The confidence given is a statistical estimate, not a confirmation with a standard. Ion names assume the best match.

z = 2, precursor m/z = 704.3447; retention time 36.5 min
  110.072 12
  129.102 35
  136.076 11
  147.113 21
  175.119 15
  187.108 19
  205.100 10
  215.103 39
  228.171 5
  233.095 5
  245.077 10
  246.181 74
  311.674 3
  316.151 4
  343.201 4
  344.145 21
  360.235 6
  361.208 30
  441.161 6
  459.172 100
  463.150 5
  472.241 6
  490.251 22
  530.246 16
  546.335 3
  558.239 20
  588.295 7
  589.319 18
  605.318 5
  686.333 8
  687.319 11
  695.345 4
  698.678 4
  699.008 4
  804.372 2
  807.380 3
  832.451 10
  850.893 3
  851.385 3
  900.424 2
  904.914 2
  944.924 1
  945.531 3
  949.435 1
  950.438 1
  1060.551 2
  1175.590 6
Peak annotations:
* 175.12 = y1
* 205.10 = a2
* 233.10 = b2
* 463.15 = b4
* 588.30 = y10(2+)
* 686.33 = y6-H2O
* 687.32 = y6-NH3
* 695.35 = precursor-H2O(2+)
* 832.45 = y7
* 945.53 = y8
* 1060.55 = y9
* 1175.59 = y10
ID: TMDDLKSEELAR (strong)
Elemental formula: C57H98N16O23S; Precursor mass error: +2.6 ppm; Bonds covered: 5 of 11; Protein: Protein Shroom2 (Shroom2, A2ALU4); Order not shown by the fragments: T1-M2, K6-A11

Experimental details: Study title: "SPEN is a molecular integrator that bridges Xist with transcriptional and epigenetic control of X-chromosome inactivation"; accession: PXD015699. The sample derives from Mus musculus. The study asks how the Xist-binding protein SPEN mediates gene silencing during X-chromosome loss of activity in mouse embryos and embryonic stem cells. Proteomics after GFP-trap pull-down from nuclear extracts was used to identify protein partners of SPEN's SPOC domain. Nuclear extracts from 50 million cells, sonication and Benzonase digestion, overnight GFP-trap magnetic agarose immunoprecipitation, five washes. Experimental condition: material: nuclear extract; extract: GFP-trap immunoprecipitate. The peptides come from proteins digested with trypsin. Instrument and fragmentation method: Q Exactive HF-X, HCD.